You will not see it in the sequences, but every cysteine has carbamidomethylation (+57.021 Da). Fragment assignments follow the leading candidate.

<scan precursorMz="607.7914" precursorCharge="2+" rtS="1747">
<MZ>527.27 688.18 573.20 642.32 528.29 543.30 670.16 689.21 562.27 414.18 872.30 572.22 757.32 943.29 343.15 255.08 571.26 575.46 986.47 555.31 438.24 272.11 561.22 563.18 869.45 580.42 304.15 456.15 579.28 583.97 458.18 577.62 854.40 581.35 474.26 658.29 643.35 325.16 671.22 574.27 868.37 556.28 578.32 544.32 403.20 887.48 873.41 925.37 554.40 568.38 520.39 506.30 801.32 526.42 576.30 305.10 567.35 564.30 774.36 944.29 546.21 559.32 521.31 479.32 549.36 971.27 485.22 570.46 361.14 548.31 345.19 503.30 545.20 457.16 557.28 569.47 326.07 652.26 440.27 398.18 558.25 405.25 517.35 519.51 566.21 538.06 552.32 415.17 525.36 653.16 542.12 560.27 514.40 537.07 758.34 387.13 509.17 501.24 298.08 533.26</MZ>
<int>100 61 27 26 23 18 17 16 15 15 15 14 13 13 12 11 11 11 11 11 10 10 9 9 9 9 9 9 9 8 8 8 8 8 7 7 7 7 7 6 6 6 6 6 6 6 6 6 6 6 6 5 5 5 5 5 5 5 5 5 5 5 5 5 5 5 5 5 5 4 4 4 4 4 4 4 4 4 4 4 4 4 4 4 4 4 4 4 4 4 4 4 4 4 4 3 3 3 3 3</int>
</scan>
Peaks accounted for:
255.08 y2-17
272.11 y2
343.15 b3 or y3
414.18 y4
415.17 y4 isotope
458.18 b4
527.27 y5
528.29 y5 isotope
543.30 y10^2
573.20 b5
574.27 b5 isotope
642.32 y6
643.35 y6 isotope
670.16 b6-18
688.18 b6
689.21 b6 isotope
757.32 y7
758.34 y7 isotope
801.32 b7
872.30 b8 or y8
925.37 b9-18
943.29 b9
944.29 b9 isotope
Shortlist: {"[+42.0106]-SGRDDDIAAPR": "85%"}
Molecular formula: C48H79N17O20
Theoretical neutral mass: 1213.5687 Da
Bonds covered: 6 of 10
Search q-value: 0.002
Precursor neutral mass: 1213.568 Da

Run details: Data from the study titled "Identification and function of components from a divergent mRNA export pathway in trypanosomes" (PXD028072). Sample source (organism): Trypanosoma cruzi Dm28c. Experimental condition: strain: Dm28c; treatment: pull-down bait TcSub2. Digestion of the proteins employed trypsin. These spectra were measured on LTQ Orbitrap XL ETD. The fragment scans are low resolution (about ±0.5 m/z).